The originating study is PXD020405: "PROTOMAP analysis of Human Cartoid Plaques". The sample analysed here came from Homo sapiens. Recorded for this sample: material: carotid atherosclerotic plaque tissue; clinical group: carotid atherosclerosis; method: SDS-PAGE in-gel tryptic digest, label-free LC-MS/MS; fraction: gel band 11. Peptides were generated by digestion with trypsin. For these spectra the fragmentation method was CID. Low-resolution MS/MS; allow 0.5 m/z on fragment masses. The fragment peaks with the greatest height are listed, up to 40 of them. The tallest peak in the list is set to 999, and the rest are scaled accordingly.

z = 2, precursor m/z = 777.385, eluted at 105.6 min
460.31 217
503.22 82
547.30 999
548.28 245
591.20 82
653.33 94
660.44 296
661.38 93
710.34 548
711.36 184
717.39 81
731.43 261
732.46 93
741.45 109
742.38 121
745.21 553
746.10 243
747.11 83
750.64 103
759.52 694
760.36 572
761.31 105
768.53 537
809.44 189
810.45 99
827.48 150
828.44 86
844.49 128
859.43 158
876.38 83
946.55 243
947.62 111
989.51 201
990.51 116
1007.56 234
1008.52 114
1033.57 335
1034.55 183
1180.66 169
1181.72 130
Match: (ac)-MTVGFNSDISSVVR
Confidence: strong, 90%
Mods: acetylation on the N-terminus | Chemical formula: C66H108N18O23S | Calculated monoisotopic mass: 1552.7555 Da | Intensity explained: 38% | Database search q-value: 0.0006 | Source protein: Isoform 3 of Protocadherin-11 Y-linked (PCDH11Y, Q9BZA8-3) | Organism: Homo sapiens | Measured neutral mass: 1552.755 Da
Fragment ions:
y4+: 460.31
y5+: 547.30
y6+: 660.44
y11+: 1180.66
b9+: 1007.56
y8-H2O+: 844.49
b8-H2O+: 876.38
b9-H2O+: 989.51
precursor-H2O++: 768.53
y5+ isotope: 548.28
y6+ isotope: 661.38
b9+ isotope: 1008.52
y11+ isotope: 1181.72